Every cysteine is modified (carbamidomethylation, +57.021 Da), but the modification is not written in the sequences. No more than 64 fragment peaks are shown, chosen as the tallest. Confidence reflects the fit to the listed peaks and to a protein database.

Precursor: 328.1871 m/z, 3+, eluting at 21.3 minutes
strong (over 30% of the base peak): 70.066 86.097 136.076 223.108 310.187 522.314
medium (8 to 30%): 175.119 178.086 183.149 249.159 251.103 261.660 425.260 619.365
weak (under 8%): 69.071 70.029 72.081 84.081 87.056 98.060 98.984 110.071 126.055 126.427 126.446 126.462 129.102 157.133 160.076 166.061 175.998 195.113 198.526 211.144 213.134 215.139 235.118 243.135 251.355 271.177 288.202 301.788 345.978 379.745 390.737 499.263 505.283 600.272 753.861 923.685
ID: SYIPPHLR
Confidence: 99%
Could also be: none in contention
Chemical formula: C46H71N13O11
Calculated mass: 981.5396 Da
Mass error: -0.1 ppm
Intensity explained: 84%
Cleavages seen: 6 of 7
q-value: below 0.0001
Protein: ATP-dependent RNA helicase DED1 (SMACR_04056, A0A8S8ZYC0)
Precursor neutral mass: 981.539 Da
Residues the ladder does not order: S1-Y2
Peak assignments: 175.119: y1 | 288.202: y2 | 425.260: y3 | 213.134: y3²⁺ | 522.314: y4 | 261.660: y4²⁺ | 619.365: y5 | 310.187: y5²⁺ | 251.103: b2 | 271.177: y2-NH3 | 505.283: y4-NH3 | 223.108: a2 | 183.149: IP-CO internal | 195.113: PP internal | 211.144: IP internal | 235.118: PH internal | 70.066: immonium P | 86.097: immonium L/I | 110.071: immonium H | 136.076: immonium Y

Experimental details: Taxonomy: Sordaria macrospora. The sample: strain: R19027 (wild type); genotype: wild type; genome: PRJNA391581; material: mycelium; time: 7 days; medium: BMM liquid medium; method: trypsin digestion, pH 8. Digestion of the proteins employed trypsin.